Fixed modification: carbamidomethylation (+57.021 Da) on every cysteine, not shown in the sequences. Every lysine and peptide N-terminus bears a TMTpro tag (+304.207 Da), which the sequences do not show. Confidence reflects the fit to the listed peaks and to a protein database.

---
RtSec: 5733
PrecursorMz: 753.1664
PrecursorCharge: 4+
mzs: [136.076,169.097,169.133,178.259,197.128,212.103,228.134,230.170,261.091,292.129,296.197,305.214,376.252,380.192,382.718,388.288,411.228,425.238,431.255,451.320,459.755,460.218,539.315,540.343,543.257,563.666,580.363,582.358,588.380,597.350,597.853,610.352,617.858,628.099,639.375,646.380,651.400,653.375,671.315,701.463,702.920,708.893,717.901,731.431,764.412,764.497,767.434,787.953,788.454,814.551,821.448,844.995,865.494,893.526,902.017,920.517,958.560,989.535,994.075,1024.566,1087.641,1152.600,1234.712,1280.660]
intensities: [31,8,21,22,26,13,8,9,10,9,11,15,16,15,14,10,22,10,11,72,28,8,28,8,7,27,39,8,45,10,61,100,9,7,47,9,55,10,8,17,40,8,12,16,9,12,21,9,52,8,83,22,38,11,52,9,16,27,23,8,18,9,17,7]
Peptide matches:
1) AYAPGGPAYQPVVEAFGTDILHK - almost certain, 99%
PTMs: only the fixed ones
Formula: C128[13C]14H215N29[15N]4O38
Precursor error: +3.6 ppm
Share of listed intensity explained: 52%
Bonds covered: 16 of 22
Peak assignments:
* 136.08 = imm. Y
* 169.10 = int(AP)
* 169.13 = int(PV-CO)
* 197.13 = int(PV)
* 212.10 = int(PGG)
* 292.13 = int(YQ)
* 296.20 = int(PVV)
* 305.21 = intact tag
* 376.25 = b1
* 380.19 = int(PGGPA)
* 425.24 = int(PVVE)
* 451.32 = y1
* 460.22 = int(PAYQ)
* 539.32 = b2
* 543.26 = int(PGGPAY)
* 582.36 = a3
* 588.38 = y2
* 610.35 = b3
* 617.86 = y8++
* 653.38 = y9++
* 701.46 = y3
* 708.89 = y10-H2O++
* 717.90 = y10++
* 767.43 = y11++
* 814.55 = y4
* 821.45 = b6
* 865.49 = y13++
* 920.52 = y14-H2O++
* 989.54 = b8
* 1087.64 = y7
* 1152.60 = b9
* 1234.71 = y8
* 1280.66 = b10

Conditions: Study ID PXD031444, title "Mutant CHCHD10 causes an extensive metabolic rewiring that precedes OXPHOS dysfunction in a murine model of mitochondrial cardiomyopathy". Source species: Mus musculus. Sample conditions: material: heart. Enzymatic digestion was performed using trypsin. Precursors were fragmented using HCD; instrument: Orbitrap Fusion Lumos.